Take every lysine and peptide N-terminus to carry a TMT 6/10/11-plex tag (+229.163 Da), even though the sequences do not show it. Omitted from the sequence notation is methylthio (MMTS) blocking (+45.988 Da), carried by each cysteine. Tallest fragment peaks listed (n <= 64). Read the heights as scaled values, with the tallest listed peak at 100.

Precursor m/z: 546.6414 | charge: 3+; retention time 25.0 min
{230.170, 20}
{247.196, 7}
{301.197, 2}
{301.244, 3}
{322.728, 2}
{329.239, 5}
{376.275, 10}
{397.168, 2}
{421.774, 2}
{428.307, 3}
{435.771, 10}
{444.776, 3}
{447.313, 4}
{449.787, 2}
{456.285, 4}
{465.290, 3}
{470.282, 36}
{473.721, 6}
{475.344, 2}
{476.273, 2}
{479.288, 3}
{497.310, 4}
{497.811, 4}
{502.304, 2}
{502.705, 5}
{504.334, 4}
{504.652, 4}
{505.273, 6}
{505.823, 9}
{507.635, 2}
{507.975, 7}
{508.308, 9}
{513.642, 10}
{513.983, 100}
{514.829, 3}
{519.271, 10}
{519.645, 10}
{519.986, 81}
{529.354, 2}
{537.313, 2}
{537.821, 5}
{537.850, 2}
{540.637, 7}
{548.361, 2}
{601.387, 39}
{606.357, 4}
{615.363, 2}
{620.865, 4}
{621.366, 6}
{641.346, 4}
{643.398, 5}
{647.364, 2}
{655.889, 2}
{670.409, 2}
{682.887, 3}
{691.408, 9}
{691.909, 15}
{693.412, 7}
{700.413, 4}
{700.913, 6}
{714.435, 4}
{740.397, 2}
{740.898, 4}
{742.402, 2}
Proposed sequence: VVTNARS[+79.9663]PGAK, 99%
Mods: phosphorylation on S7
Formula: C62[13C]8H123N18[15N]2O22P
Calculated monoisotopic mass: 1636.9068 Da
Error: -2.7 ppm
Intensity explained: 49%
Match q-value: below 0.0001
Peak assignments:
* 230.17 = intact tag
* 301.20 = y4++
* 301.24 = a1
* 329.24 = b1
* 376.28 = y1
* 428.31 = b2
* 435.77 = b6++
* 447.31 = y2
* 470.28 = b7-H3PO4++
* 504.33 = y3
* 513.98 = prec-H3PO4+++
* 519.27 = b7++
* 529.35 = b3
* 540.64 = prec-H2O+++
* 601.39 = y4
* 606.36 = y10-H3PO4++
* 643.40 = b4
* 670.41 = y5-H3PO4
* 714.44 = b5

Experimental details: Taxon: Mus musculus. Sample conditions: strain: C57BL/6J; material: quadriceps muscle; extract: TiO2 phosphopeptide enrichment (acetyl-lysine flow-through); sex: female; mixed groups: young, aged, aged + Corylin, pooled reference. Peptides were produced with trypsin as the protease. Tandem mass spectra were obtained on Orbitrap Fusion Lumos.